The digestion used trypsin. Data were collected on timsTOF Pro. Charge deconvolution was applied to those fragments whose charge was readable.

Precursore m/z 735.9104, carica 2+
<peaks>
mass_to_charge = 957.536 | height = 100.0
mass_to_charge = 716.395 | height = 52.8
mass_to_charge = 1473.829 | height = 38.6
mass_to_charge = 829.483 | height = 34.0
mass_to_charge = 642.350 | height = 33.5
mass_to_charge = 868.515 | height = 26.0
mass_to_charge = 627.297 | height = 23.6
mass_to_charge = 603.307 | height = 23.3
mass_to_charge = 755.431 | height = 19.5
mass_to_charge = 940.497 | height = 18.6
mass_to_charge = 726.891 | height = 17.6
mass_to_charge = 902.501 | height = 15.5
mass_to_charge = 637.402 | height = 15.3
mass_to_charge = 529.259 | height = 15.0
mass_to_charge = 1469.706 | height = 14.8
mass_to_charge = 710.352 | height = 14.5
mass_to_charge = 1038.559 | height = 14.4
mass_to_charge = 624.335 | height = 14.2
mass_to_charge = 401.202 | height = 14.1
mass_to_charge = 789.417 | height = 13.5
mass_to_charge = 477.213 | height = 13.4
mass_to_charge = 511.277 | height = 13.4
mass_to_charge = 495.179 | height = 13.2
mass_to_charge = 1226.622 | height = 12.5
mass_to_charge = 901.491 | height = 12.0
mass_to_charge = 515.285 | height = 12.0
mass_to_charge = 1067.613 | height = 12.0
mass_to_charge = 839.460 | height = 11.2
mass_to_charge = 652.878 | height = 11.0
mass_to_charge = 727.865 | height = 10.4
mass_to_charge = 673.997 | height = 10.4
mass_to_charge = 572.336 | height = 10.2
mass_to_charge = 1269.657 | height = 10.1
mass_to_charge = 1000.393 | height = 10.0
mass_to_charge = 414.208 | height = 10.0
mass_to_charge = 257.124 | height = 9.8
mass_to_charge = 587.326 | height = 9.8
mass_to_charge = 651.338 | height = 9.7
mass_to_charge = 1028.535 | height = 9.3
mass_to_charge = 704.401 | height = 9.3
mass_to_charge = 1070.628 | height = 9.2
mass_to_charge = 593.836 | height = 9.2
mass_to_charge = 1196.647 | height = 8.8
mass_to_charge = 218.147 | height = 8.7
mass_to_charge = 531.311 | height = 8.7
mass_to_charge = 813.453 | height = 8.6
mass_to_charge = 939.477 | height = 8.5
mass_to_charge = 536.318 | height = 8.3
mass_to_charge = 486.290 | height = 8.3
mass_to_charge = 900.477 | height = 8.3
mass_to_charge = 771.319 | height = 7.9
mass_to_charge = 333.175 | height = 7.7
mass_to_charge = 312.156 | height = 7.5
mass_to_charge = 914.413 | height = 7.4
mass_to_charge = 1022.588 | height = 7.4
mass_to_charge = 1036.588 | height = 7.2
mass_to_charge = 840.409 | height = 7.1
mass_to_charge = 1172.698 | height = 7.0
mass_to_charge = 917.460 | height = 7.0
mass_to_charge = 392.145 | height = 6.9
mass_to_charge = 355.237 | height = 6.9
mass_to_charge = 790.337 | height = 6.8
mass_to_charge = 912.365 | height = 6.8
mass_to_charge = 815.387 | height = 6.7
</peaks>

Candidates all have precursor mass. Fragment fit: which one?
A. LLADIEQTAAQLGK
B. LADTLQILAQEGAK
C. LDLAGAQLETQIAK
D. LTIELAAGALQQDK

B, that is, LADTLQILAQEGAK.

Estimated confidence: 99%
Peak assignments: 218.147 y2, 355.237 int LQI, 401.202 b4, 603.307 y6, 624.335 b6-H2O, 642.350 b6, 716.395 y7, 755.431 b7, 829.483 y8, 868.515 b8, 940.497 y9-NH3, 957.536 y9, 1067.613 b10, 1070.628 y10, 1196.647 b11, 1269.657 y12-NH3